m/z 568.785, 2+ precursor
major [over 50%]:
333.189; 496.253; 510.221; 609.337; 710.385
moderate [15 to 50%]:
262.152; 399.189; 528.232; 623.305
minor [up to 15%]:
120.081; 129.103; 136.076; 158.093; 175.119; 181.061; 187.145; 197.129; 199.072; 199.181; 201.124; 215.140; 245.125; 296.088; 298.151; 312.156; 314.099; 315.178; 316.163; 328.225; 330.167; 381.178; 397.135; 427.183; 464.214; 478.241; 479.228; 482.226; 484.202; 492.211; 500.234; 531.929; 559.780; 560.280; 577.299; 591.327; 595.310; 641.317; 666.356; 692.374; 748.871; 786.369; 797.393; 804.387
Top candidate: (-17.03)-QSDLTLYASR
Confidence: 0.99
Matched intensity: 93% | Source protein: Tectonin beta-propeller repeat-containing protein 2 (TECPR2, O15040) | Protein's organism: Homo sapiens | Measured neutral mass: 1135.555 Da | Residues the ladder does not order: Q1-S2
Annotation:
175.119,y1
262.152,y2
333.189,y3
496.253,y4
609.337,y5
710.385,y6
199.072,b2
314.099,b3
427.183,b4
528.232,b5
641.317,b6
804.387,b7
158.093,y1-NH3
245.125,y2-NH3
315.178,y3-H2O
316.163,y3-NH3
478.241,y4-H2O
479.228,y4-NH3
591.327,y5-H2O
692.374,y6-H2O
181.061,b2-H2O
296.088,b3-H2O
510.221,b5-H2O
623.305,b6-H2O
786.369,b7-H2O
399.189,a4
500.234,a5
559.780,parent-H2O++
187.145,LT-CO internal
197.129,LT-H2O internal
215.140,LT internal
312.156,DLT-H2O internal
328.225,LTL internal
330.167,DLT internal
136.076,Imm-Y
560.280,parent-H2O++ isotope

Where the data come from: The sample was obtained from Homo sapiens. Proteins were subjected to digestion with trypsin. How were the ions fragmented? By HCD.